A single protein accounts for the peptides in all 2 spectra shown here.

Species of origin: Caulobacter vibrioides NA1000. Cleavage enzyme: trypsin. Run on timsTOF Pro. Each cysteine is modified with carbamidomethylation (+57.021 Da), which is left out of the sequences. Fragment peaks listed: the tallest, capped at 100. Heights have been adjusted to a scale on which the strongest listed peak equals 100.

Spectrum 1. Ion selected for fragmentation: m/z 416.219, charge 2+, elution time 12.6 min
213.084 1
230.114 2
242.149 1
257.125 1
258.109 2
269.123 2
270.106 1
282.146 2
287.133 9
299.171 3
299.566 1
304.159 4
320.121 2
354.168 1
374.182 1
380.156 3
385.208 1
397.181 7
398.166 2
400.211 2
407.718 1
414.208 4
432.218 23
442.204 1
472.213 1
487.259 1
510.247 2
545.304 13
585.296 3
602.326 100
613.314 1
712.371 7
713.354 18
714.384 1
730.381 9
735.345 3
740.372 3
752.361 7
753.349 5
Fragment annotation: y2 +ER (304.159), y3 +Q (432.218), y4 +L (545.304), y5 +G (602.326), y6 +Q (730.381), b2 +TQ (230.114), b3 +G (287.133), b4 +L (400.211), y3-H2O (414.208), y5-NH3 (585.296), y6-H2O (712.371), y6-NH3 (713.354), b2-NH3 (213.084), b3-H2O (269.123), b3-NH3 (270.106), int. LQ (242.149), int. QE (258.109), int. QGL (299.171)
Peptide matches:
1. TQGLQER [high, 99%]

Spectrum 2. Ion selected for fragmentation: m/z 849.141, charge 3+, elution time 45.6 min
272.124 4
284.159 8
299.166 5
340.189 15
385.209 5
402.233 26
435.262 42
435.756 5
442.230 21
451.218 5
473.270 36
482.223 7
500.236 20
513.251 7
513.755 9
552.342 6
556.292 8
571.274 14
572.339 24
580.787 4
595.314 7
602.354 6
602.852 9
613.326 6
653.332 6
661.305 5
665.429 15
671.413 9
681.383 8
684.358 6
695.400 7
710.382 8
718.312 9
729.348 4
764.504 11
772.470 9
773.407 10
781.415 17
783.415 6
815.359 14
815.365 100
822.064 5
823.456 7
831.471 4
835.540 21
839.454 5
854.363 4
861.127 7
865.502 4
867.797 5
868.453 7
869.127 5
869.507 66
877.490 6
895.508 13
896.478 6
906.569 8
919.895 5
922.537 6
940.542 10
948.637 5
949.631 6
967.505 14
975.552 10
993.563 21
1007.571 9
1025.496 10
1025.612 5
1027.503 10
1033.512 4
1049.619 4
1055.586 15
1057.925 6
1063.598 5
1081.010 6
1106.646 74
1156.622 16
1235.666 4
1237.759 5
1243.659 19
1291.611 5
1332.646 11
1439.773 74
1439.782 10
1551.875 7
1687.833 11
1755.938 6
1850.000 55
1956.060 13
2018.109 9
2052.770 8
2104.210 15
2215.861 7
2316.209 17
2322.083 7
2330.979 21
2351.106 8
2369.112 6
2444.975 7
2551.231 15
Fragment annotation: y4 (402.233), y5 +A (473.270), y6 +V (572.339), y7 +V (671.413), y8 +T (772.470), y9 +P (869.507), y9++ (435.262), y10 +A (940.542), y11 +D (1055.586), y12 +T (1156.622), y13 +S (1243.659), y15 +PV (1439.773), y21 (2104.210), b5 (442.230), b8 +PIE (781.415), b10 +IV (993.563), b11 +L (1106.646), y4-NH3 (385.209), y10-H2O (922.537), y13-H2O++ (613.326), b10-H2O (975.552), b18-H2O (1755.938), b20-H2O (1956.060), int. AAE (272.124), int. PVS (284.159), int. EPI (340.189), int. PVSTD (500.236), int. PIEIV (552.342), int. PVSTDA (571.274), int. PIEIVL (665.429)
Peptide matches:
1. AVAAEPIEIVLPVSTDAPTVVAPSAK [high, 99%]

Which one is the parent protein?
Chromosomal replication initiator protein DnaA (dnaA, B8GWW5).

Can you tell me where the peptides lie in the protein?
AVAAEPIEIVLPVSTDAPTVVAPSAK (117-142), TQGLQER (146-152).

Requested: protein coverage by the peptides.
Coverage 7% (33/490 residues).